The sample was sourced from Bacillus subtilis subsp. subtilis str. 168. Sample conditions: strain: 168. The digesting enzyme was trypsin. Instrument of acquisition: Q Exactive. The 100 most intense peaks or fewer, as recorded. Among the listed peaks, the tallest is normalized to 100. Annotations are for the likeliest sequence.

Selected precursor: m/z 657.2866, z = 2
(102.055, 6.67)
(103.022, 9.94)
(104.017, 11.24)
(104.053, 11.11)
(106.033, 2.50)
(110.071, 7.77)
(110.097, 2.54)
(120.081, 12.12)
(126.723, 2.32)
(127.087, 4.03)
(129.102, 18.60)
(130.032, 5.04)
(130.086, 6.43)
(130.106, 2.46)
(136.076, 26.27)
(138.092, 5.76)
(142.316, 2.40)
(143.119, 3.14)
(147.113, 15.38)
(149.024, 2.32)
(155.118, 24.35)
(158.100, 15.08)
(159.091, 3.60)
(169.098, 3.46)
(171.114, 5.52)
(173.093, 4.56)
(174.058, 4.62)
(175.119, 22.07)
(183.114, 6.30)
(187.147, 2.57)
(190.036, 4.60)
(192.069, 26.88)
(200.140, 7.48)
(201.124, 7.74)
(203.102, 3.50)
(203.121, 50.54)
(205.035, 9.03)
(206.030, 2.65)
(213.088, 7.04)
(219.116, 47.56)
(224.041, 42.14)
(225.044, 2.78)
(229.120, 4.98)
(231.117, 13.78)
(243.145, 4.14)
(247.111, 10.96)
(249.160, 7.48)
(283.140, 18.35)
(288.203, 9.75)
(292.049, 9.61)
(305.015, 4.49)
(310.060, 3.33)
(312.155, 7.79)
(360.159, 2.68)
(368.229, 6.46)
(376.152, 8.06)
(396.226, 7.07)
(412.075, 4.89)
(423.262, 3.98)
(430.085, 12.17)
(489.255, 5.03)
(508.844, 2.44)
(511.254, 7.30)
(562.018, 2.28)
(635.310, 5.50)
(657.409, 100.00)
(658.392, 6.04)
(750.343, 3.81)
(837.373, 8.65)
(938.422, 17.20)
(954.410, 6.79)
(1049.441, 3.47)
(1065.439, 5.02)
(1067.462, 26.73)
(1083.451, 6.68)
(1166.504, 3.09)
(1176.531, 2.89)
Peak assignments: 175.12 [y1]; 288.20 [y2]; 635.31 [y4]; 750.34 [y5]; 837.37 [y6]; 938.42 [y7]; 1067.46 [y8]; 247.11 [b2]; 376.15 [b3]; 183.11 [b2-64]; 312.16 [b3-64]; 219.12 [a2]; 102.06 [immonium E]; 104.05 [immonium M]; 159.09 [immonium W]
Proposed peptides:
1. M(ox)VETSDEW(diox)IR: 90%
PTMs: oxidation on M1 and dioxidation on W8
Share of listed intensity explained: 24%
Cleavages seen: 7 of 9
Species: Bacillus subtilis
Precursor neutral mass: 1312.559 Da
Stretches of unproven order: M1-V2, E7-W8